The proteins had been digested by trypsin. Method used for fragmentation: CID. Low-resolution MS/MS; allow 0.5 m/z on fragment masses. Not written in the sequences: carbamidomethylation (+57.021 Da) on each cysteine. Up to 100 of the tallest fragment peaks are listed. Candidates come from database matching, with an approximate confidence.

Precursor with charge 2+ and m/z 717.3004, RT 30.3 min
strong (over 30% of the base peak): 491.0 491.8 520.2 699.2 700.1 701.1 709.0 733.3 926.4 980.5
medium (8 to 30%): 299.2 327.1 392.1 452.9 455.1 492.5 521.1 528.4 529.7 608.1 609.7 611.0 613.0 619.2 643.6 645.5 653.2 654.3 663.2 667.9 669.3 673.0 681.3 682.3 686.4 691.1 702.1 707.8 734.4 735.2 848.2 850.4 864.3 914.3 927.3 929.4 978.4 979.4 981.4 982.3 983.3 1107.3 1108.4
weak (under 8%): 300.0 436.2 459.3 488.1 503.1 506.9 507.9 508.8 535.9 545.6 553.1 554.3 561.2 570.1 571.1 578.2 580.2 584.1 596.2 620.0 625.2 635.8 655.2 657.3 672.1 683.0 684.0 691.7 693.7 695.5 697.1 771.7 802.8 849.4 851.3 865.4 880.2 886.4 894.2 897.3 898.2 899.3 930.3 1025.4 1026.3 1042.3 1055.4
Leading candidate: YYENMNVQCGR
Certainty: 0.99
Calculated monoisotopic mass: 1432.5864 Da | Matched intensity: 20% | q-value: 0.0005 | Order not shown by the fragments: C9-R11
Fragment annotation:
520.2	y4
733.3	y6
299.2	a2
392.1	y3
619.2	y5
978.4	y8
1107.3	y9
1108.4	y9+i
914.3	b7
521.1	y4+i
734.4	y6+i
864.3	y7
327.1	b2
570.1	b4
897.3	b7-17
553.1	b4-17
635.8	y10^2
620.0	y5+i
1025.4	b8-17
865.4	y7+i
1042.3	b8